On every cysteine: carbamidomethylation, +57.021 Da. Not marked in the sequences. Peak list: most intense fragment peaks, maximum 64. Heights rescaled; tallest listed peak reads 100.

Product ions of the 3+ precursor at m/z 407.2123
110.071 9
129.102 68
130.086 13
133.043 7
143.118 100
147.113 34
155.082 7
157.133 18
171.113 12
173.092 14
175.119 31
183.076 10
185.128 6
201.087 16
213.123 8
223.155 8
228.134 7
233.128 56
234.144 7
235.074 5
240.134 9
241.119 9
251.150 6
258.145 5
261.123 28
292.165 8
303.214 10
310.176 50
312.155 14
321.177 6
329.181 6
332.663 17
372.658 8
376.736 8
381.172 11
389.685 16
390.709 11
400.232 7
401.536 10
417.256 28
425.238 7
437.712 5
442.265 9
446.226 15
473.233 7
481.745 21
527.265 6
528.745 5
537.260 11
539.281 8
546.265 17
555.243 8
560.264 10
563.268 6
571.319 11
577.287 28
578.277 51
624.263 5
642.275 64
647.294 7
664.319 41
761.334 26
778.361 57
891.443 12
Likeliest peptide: KEALNSCNKR
Chance of being right: 99%
Modifications: only the fixed ones | Elemental formula: C48H86N18O17S | Monoisotopic mass: 1218.6139 Da | Error: +1.0 ppm | Bond coverage: 9 of 9 | Neutral mass: 1218.615 Da | Order not fixed by the main ion series: none
Ions assigned: 778.361 -> y6; 664.319 -> y5; 175.119 -> y1; 577.287 -> y4; 417.256 -> y3; 761.334 -> y6-NH3; 481.745 -> y8++; 157.133 -> internal AL-CO; 546.265 -> y9++; 332.663 -> y5++; 201.087 -> internal EA; 389.685 -> y6++; 446.226 -> y7++; 312.155 -> b3-NH3; 173.092 -> internal EA-CO; 891.443 -> y7; 381.172 -> y6-NH3++; 537.260 -> y9-H2O++; 183.076 -> internal EA-H2O; 303.214 -> y2; 401.536 -> precursor-NH3+++; 560.264 -> y4-NH3; 442.265 -> b4; 240.134 -> b2-H2O; 241.119 -> b2-NH3; 213.123 -> b4-NH3++; 539.281 -> b5-NH3; 133.043 -> imm(C(cam)); 473.233 -> y8-NH3++; 647.294 -> y5-NH3; 400.232 -> y3-NH3; 425.238 -> b4-NH3; 228.134 -> internal LN; 329.181 -> b3; 185.128 -> internal AL; 258.145 -> b2; 437.712 -> y7-NH3++

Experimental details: The sample is from Homo sapiens. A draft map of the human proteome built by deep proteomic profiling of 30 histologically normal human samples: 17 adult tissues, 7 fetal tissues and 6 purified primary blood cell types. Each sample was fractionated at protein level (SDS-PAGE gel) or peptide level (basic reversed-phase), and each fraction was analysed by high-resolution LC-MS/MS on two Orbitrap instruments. The sample: clinical group: histologically normal; time: adult; material: B cells; extract: basic reversed-phase peptide fractionation; method: basic reversed-phase fractionation, LTQ Orbitrap Elite; fraction: 10. For these spectra the fragmentation method was HCD.